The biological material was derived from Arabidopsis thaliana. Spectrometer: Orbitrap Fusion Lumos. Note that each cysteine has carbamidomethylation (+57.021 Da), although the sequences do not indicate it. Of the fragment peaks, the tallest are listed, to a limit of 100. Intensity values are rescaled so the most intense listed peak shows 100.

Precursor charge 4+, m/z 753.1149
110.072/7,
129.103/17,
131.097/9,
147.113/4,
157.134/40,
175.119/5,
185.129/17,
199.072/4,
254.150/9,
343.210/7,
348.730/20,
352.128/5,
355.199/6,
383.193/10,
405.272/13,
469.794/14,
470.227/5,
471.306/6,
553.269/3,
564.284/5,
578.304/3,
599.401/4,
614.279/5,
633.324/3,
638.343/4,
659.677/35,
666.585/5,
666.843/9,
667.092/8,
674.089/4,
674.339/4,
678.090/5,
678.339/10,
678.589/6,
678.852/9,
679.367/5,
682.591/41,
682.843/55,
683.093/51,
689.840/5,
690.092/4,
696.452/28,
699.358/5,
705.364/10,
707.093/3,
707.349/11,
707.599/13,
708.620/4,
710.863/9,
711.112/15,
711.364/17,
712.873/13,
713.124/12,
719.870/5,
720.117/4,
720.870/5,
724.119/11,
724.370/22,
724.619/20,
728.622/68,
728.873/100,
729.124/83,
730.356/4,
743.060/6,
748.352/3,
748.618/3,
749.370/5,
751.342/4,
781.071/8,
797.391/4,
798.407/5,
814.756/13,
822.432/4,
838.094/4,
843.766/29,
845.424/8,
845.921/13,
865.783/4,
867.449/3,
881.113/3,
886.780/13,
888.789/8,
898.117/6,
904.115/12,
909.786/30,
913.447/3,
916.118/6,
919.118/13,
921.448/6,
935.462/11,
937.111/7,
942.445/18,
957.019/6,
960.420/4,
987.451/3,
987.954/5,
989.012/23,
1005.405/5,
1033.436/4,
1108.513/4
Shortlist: {"ALS[Phospho]ESTNLHPFM[Oxidation]TKSESDELPKKPAR": "more likely than not", "ALSES[Phospho]TNLHPFM[Oxidation]TKSESDELPKKPAR": "less likely"}
From protein: Phototropin-1 (PHOT1, O48963); Taxon: Arabidopsis thaliana; Measured neutral mass: 3008.430 Da
Ion assignments (first sequence):
- p-H3PO4++++ 13C, 728.873
- p-H3PO4++++ 13C2, 729.124
- p-H3PO4++++, 728.622
- a2, 157.134
- y17+++, 659.677
- y22+++, 843.766
- y6, 696.452
- y17++, 989.012
- y6++, 348.730
- y24+++, 942.445
- b2, 185.129
- y8++, 469.794
- y21+++, 814.756
- y24++++ 13C2, 707.599
- y23+++, 886.780
- y7++, 405.272
- b9-H3PO4, 935.462
- y24++++ 13C, 707.349
- y18+++, 705.364
- b4-H3PO4, 383.193
- b3-H3PO4, 254.150
- y20+++, 781.071
- y3, 343.210
- imm(H), 110.072
- y19+++, 743.060
- y17-CH4SO++, 957.019
- y4, 471.306
- b3, 352.128
- y1, 175.119
- b8-H3PO4, 798.407
- b5-H3PO4, 470.227
- b18-H3PO4++ 13C, 987.954
- b9, 1033.436
- y5, 599.401
- b20-H3PO4++, 1108.513
- y15+++, 578.304
- y24++++, 707.093
- b18-H3PO4++, 987.451
- p-H2O++++, 748.618